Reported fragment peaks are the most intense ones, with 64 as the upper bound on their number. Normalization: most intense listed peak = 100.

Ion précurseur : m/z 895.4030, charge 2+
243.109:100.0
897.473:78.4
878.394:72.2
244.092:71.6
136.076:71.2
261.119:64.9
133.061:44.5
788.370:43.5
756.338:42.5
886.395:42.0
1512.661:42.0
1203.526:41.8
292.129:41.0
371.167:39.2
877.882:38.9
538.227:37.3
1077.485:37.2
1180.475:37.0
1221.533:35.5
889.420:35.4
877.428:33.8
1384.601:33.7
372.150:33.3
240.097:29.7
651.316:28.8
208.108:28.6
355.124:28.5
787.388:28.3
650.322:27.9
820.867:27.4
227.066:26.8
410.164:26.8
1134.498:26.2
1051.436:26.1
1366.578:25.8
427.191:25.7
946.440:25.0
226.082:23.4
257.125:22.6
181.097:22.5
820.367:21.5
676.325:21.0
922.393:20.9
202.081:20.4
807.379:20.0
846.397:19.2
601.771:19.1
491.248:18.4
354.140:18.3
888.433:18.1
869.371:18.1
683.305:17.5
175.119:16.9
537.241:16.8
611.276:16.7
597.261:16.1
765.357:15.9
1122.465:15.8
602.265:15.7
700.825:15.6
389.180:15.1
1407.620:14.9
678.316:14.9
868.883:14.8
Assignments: 133.06 y1, 136.08 imm. Y, 202.08 int. SGG, 208.11 b2-H2O, 243.11 y2-H2O, 244.09 y2-NH3, 257.13 int. QQ, 261.12 y2, 292.13 int. YQ, 371.17 y3-H2O, 372.15 y3-NH3, 389.18 y3, 410.16 b5-NH3, 427.19 b5, 537.24 b6-H2O, 538.23 b6-NH3, 611.28 b13-NH3++, 650.32 b7-H2O, 651.32 b7-NH3, 756.34 b15-H2O++, 787.39 b8-H2O, 788.37 b8-NH3, 820.37 b16-H2O++, 820.87 b16-NH3++, 886.40 precursor-H2O++, 888.43 b9-H2O, 889.42 b9-NH3, 946.44 b10-NH3, 1077.49 b11-NH3, 1122.47 y10, 1134.50 b12-NH3, 1221.53 b13-NH3, 1384.60 b14-NH3, 1512.66 b15-NH3
Likeliest peptide: QPSGGQIHTGMGSYQQN (confidence 0.90)
Mods: none; Formula: C73H112N24O27S; Theoretical neutral mass: 1788.7849 Da; Error: +3.6 ppm; Matched intensity: 61%; Bonds covered: 5 of 16; Termini: one end was not made by the enzyme

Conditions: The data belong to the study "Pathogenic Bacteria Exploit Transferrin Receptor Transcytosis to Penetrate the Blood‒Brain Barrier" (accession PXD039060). The analysed material came from Homo sapiens. Sample conditions: strain: HBMEC (human brain microvascular endothelial cells). Protease for the digest: trypsin. The measurements used Q Exactive HF as the mass spectrometer and HCD for fragmentation.